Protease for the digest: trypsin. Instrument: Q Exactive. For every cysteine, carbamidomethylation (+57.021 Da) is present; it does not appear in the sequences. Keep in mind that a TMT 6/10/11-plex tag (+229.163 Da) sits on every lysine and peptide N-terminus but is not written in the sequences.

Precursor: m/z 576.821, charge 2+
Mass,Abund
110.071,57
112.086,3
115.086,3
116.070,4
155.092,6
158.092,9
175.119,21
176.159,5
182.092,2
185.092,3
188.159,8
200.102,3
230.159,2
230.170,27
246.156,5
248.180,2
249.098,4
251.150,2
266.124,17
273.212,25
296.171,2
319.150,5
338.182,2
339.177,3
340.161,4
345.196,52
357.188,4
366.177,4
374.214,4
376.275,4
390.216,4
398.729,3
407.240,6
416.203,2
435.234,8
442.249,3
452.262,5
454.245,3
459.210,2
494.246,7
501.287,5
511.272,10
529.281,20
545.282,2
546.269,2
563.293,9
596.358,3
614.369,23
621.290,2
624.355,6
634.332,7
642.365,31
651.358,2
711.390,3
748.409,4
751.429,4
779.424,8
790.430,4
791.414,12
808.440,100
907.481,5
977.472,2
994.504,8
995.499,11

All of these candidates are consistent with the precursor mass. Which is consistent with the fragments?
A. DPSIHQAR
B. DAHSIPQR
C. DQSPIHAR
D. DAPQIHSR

A - DPSIHQAR. The b and y ion matches total 15 for A, 3 for B, 6 for C and 3 for D.

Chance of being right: 99%
Explained peaks: 110.07 is immonium H; 112.09 is immonium R-NH3; 158.09 is y1-NH3; 175.12 is y1; 185.09 is internal PS; 200.10 is internal QA; 230.17 is intact tag; 246.16 is y2; 251.15 is internal IH; 266.12 is internal HQ; 338.18 is internal SIH; 345.20 is b1; 357.19 is y3-NH3; 374.21 is y3; 390.22 is b5++; 435.23 is internal PSIH; 442.25 is b2; 454.25 is b6++; 494.25 is y4-NH3; 501.29 is a3; 511.27 is y4; 529.28 is b3; 563.29 is internal PSIHQ; 614.37 is a4; 624.36 is y5; 634.33 is internal PSIHQA; 642.37 is b4; 711.39 is y6; 751.43 is a5; 779.42 is b5; 790.43 is y7-H2O; 791.41 is y7-NH3; 808.44 is y7; 907.48 is b6